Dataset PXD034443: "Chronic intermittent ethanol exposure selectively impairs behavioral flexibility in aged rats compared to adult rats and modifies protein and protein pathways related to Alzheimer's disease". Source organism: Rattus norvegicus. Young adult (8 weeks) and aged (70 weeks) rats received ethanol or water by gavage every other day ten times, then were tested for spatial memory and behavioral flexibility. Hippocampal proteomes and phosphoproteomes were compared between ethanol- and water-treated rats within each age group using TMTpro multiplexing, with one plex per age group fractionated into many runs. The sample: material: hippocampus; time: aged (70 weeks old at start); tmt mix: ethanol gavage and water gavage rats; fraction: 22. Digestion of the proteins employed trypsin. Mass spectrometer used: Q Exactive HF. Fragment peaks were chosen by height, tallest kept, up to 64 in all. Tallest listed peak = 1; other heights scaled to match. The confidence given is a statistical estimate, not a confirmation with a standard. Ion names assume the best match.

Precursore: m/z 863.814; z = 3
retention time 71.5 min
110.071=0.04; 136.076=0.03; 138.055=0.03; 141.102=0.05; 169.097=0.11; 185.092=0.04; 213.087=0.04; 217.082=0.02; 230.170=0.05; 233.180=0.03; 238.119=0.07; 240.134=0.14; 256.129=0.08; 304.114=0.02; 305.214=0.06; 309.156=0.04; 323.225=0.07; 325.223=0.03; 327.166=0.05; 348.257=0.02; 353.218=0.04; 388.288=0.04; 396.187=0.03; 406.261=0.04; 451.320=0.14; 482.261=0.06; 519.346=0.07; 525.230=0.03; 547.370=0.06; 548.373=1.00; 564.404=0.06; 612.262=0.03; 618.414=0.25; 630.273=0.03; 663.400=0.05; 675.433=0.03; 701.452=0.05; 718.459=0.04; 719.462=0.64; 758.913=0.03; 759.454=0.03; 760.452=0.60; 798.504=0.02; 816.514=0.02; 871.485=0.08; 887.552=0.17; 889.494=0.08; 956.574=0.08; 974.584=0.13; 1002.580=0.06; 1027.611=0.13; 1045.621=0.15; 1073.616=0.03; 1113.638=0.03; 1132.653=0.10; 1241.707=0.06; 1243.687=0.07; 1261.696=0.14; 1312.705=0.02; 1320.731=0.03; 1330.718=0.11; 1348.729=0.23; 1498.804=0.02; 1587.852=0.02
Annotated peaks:
* 451.320 = y1 +K[TMTpro]
* 548.373 = y2 +P
* 663.400 = y3 +D
* 760.452 = y4 +P
* 889.494 = y5 +E
* 1002.580 = y6 +L
* 1073.616 = y7 +A
* 1241.707 = y9 +PA
* 406.261 = b1 +[TMTpro]-T
* 519.346 = b2 +L
* 618.414 = b3 +V
* 719.462 = b4 +T
* 816.514 = b5 +P
* 887.552 = b6 +A
* 974.584 = b7 +S
* 1045.621 = b8 +A
* 1132.653 = b9 +S
* 1261.696 = b10 +E
* 1348.729 = b11 +S
* 1587.852 = b14 +PAA
* 871.485 = y5-18
* 701.452 = b4-18
* 798.504 = b5-18
* 956.574 = b7-18
* 1027.611 = b8-18
* 1243.687 = b10-18
* 1330.718 = b11-18
* 1498.804 = b13-18
* 1320.731 = a11
* 141.102 = int PA-28
* 169.097 = int PA
* 185.092 = int SP
* 213.087 = int PD
* 217.082 = int SE
* 238.119 = int PAS-18
* 240.134 = int PAA
* 256.129 = int PAS
* 304.114 = int SES
* 327.166 = int PASA
* 353.218 = int PAAL
* 482.261 = int PAALE
* 305.214 = intact tag
Peptide call: [TMTpro]-TLVTPASASESPAALEPDPK[TMTpro]
Probability correct: 99%
Not ruled out: none
Calculated monoisotopic mass: 2588.4194 Da; Measured neutral mass: 2588.420 Da; Order not shown by the fragments: P12-A13